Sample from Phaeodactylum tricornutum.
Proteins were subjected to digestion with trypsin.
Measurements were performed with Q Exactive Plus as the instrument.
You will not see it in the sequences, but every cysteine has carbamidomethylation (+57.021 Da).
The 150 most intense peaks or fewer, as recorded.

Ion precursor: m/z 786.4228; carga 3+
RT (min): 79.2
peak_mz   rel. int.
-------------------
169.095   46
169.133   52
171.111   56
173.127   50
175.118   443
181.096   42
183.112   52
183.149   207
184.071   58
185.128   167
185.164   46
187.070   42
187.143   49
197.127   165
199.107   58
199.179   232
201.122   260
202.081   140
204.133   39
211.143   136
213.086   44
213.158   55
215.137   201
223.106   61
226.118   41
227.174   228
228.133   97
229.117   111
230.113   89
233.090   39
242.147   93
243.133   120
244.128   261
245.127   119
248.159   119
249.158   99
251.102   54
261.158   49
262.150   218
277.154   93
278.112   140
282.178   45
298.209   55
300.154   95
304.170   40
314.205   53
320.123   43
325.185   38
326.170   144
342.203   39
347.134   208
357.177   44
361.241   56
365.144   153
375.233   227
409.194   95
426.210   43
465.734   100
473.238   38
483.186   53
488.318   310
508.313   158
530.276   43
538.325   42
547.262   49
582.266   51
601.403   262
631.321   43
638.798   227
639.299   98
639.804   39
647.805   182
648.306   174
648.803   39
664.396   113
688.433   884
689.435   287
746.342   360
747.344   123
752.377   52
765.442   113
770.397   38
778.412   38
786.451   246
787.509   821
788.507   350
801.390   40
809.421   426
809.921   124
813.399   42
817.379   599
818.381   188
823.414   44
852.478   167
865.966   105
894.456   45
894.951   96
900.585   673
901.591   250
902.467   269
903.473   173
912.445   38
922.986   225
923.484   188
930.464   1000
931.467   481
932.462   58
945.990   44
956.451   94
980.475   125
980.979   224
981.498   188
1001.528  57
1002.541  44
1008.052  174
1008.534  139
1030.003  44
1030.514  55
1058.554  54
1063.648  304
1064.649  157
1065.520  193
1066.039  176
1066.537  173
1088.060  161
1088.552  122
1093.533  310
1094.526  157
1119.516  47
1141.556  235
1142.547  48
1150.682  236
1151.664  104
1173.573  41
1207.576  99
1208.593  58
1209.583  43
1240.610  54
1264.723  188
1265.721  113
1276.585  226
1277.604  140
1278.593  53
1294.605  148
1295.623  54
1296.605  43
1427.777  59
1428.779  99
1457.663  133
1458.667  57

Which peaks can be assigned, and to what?
175.118 (y1), 262.150 (y2), 375.233 (y3), 488.318 (y4), 601.403 (y5), 688.433 (y6), 900.585 (y8), 1063.648 (y9), 1150.682 (y10), 1264.723 (y11), 1427.777 (y12), 631.321 (b5), 746.342 (b6), 817.379 (b7), 409.194 (b7++), 930.464 (b8), 465.734 (b8++), 1093.533 (b9), 547.262 (b9++), 1207.576 (b10), 1294.605 (b11), 647.805 (b11++), 1457.663 (b12), 912.445 (b8-H2O), 1276.585 (b11-H2O), 638.798 (b11-H2O++), 902.467 (a8), 173.127 (internal SL-CO), 183.112 (internal SL-H2O), 184.071 (internal NS-H2O), 185.128 (internal AI), 185.164 (internal LV-CO), 187.070 (internal DA), 199.179 (internal LL-CO), 201.122 (internal SL), 202.081 (internal NS), 213.158 (internal LV), 223.106 (internal SY-CO), 227.174 (internal LL), 233.090 (internal SY-H2O), 245.127 (internal FP), 249.158 (internal IY-CO), 251.102 (internal SY), 277.154 (internal IY), 278.112 (internal YN), 300.154 (internal DAI), 314.205 (internal SLL), 347.134 (internal YNS-H2O), 365.144 (internal YNS), 639.299 (b11-H2O++ isotope), 639.804 (b11-H2O++ 2nd isotope), 648.306 (b11++ isotope), 648.803 (b11++ 2nd isotope), 689.435 (y6 isotope), 747.344 (b6 isotope), 818.381 (b7 isotope), 901.591 (y8 isotope), 903.473 (a8 isotope), 931.467 (b8 isotope), 1064.649 (y9 isotope), 1094.526 (b9 isotope), 1265.721 (y11 isotope), 1428.779 (y12 isotope), 1458.667 (b12 isotope)

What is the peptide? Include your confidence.
RFPETDAIYNSYLVSLLISR
How sure: 0.99

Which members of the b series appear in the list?
b5, b6, b7, b8, b9, b10, b11 and b12.

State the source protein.
Small ribosomal subunit protein uS7c (rps7, A0T0K5), residues 10 to 29.

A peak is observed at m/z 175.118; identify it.
Peak at m/z 175.118, assigned y1: the last residue (R), charge 1+.